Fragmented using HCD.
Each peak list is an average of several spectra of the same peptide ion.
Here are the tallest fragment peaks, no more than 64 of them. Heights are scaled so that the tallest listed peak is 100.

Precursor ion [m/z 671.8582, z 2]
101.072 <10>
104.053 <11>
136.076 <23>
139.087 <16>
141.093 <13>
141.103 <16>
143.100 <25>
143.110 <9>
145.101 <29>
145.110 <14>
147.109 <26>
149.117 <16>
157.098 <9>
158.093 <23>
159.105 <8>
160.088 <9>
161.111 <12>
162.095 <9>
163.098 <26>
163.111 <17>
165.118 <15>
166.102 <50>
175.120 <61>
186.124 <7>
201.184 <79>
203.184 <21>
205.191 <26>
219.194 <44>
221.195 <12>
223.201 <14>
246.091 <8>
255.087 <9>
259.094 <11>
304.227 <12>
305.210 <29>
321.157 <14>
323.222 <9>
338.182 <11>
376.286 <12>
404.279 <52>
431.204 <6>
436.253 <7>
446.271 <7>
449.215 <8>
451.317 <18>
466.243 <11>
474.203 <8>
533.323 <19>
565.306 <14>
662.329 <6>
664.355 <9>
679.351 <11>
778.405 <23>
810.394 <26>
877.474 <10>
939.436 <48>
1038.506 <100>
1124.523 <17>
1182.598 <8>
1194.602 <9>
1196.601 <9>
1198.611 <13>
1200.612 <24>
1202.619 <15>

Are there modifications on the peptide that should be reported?
Yes, record an iTRAQ 8-plex tag on the N-terminus.

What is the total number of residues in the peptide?
Residue count: 8.

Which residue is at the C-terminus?
R, arginine.

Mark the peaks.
{"101.072": "Q immonium", "104.053": "M immonium", "136.076": "Y immonium", "158.093": "y1-NH3", "175.120": "y1", "305.210": "whole tag", "321.157": "y2-NH3", "338.182": "y2", "376.286": "a1", "404.279": "b1", "449.215": "y3-NH3", "466.243": "y3", "474.203": "int(EMNV)", "533.323": "b2", "565.306": "y4", "662.329": "y5-NH3", "664.355": "b3", "679.351": "y5", "778.405": "b4", "810.394": "y6", "877.474": "b5", "939.436": "y7"}

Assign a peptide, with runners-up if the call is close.
[iTRAQ8plex]-VEMNVQYR - 0.99

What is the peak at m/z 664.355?
Identity of m/z 664.355: b3 - the first 3 residues (VEM), charge 1+.

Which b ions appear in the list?
b1, b2, b3, b4 and b5.

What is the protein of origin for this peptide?
Modulator of FtsH protease HflK (hflK, P0ABC7), residues 159 to 166.